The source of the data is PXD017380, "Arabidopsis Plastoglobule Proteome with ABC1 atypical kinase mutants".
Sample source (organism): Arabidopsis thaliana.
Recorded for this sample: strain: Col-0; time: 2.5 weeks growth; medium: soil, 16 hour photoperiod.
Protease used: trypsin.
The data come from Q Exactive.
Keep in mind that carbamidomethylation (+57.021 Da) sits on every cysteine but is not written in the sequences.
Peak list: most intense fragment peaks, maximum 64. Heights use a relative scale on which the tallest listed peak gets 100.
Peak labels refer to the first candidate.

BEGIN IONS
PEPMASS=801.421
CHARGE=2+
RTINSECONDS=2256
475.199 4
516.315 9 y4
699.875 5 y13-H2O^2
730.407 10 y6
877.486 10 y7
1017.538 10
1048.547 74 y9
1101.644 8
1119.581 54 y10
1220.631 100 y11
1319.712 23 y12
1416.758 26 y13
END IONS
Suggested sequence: NAPVTAGNFVDLVER (prob. 99%)
Modified residues: none; Share of listed intensity explained: 94%; Bonds covered: 8 of 14; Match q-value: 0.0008; Measured neutral mass: 1600.827 Da; Termini: one end was not made by the enzyme